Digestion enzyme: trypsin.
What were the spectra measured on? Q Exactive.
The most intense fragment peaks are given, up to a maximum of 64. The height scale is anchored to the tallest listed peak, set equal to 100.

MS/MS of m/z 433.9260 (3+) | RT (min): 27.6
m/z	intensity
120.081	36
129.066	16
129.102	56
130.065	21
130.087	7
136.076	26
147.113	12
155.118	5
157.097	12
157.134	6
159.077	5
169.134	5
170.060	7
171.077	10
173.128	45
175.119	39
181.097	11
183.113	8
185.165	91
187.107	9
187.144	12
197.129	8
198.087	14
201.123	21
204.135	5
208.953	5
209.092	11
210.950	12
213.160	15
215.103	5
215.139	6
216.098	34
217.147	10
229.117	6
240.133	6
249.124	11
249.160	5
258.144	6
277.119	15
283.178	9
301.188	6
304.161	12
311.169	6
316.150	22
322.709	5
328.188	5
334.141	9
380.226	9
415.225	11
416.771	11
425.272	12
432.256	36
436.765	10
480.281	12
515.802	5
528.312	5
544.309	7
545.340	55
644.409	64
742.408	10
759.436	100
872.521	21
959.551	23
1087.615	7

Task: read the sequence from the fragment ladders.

The precursor is at m/z 433.9260, its charge is 3+, and its neutral mass is 1298.756 Da.

y ladder as read from the C-terminus, with water plus a proton (19.018) as the base:
y1 175.119: +156.101 = R
y2 304.161: +129.042 = E
y3 432.256: +128.095 = K
y4 545.340: +113.084 = L/I
y5 644.409: +99.069 = V
y6 759.436: +115.027 = D
y7 872.521: +113.085 = L/I
y8 959.551: +87.030 = S
y? 1087.615: +128.064 = maybe Q, or A + G; order not shown
The whole peptide (MH+) lies 212.15 above the last y ion, matching maybe L/I + V; order not shown

That gives (212.15 Da)(128.064 Da)SLDVLKER; these steps do not settle the rest. Mass does not tell L from I, so L stands for either.

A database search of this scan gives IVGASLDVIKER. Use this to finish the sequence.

Gap 212.15 -> IV (212.152)
Gap 128.064 -> GA (128.059)
Calculated mass 1298.756 Da; observed 1298.756 Da.

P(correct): 99%
Assignments: 129.066 is int GA, 129.102 is int VG-28, 157.097 is int VG, 159.077 is int AS, 173.128 is int SL-28, 175.119 is y1, 183.113 is int SL-18, 185.165 is a2, 187.107 is int DV-28, 198.087 is int GAS-18, 201.123 is int SL, 213.160 is b2, 215.103 is int DV, 216.098 is int GAS, 229.117 is int LD, 240.133 is int KE-18, 258.144 is int KE, 304.161 is y2, 316.150 is int SLD, 322.709 is y5^2, 328.188 is int LDV, 380.226 is y6^2, 432.256 is y3, 436.765 is y7^2, 480.281 is y8^2, 515.802 is y9^2, 528.312 is y4-17, 544.309 is y10^2, 545.340 is y4, 644.409 is y5, 742.408 is y6-17, 759.436 is y6, 872.521 is y7, 959.551 is y8, 1087.615 is y10